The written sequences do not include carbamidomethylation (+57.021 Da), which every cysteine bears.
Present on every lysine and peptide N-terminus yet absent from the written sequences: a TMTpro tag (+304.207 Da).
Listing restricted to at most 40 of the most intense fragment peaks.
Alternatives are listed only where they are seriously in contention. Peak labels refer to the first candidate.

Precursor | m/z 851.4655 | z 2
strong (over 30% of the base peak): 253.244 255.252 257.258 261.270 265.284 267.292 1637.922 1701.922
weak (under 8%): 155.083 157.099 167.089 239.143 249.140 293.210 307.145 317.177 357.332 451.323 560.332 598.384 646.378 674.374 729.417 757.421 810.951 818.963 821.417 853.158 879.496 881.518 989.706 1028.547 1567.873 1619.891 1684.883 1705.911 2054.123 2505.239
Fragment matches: y2 +FK = 598.384; y4 +PW = 881.518; y5 +M(+15.99) = 1028.547; b3 +PSA = 560.332; b4 +N = 674.374; a4 = 646.378; parent = 1701.922
Sequences that fit:
  PSANM(+15.99)PWFK | 0.90
Modifications: oxidation on M5
Chemical formula: C67[13C]14H122N14[15N]4O19S
Theoretical neutral mass: 1700.9205 Da
Cleavages seen: 4 of 8
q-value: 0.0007
Neutral mass: 1700.916 Da
Cleavage: one end was not made by the enzyme

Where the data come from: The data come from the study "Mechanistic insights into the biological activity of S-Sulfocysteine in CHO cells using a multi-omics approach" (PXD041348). Sample source (organism): Cricetulus griseus. Sample conditions: run type: fraction series; strain: CHO-K1 GS; material: cells; extract: tryptic peptides, high pH reversed-phase fraction; fraction: fraction 4. Peptides were generated by digestion with trypsin. The mass spectrometer used for acquisition was timsTOF Pro.